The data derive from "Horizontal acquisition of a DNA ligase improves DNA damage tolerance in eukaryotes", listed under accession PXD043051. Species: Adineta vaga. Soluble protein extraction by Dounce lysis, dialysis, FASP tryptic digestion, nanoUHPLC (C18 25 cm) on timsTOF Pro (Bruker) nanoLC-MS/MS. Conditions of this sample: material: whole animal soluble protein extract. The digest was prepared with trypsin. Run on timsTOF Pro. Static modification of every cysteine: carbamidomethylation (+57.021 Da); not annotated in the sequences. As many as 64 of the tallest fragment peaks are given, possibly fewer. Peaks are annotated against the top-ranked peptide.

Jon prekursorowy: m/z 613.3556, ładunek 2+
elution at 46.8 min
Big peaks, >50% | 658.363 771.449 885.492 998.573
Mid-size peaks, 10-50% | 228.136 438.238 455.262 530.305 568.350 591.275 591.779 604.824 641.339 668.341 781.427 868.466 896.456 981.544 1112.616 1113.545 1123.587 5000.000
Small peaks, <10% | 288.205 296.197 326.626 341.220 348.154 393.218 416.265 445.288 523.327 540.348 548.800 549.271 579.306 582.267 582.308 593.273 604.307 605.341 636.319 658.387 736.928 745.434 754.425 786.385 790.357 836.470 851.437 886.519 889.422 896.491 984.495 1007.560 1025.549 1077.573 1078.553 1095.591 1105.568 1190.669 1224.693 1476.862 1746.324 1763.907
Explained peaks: 288.205 y2, 416.265 y3, 530.305 y4, 658.363 y5, 771.449 y6, 885.492 y7, 998.573 y8, 1112.616 y9, 228.136 b2, 341.220 b3, 455.262 b4, 568.350 b5, 641.339 y5-NH3, 754.425 y6-NH3, 868.466 y7-NH3, 981.544 y8-NH3, 1095.591 y9-NH3, 438.238 b4-NH3, 540.348 a5
Possible sequences:
- INLNLQNQLR (prob. 99%)
Calculated monoisotopic mass: 1224.6939 Da
Explained intensity: 62%
Bonds covered: 8 of 9
Precursor neutral mass: 1224.697 Da
Order taken from the database: L9-R10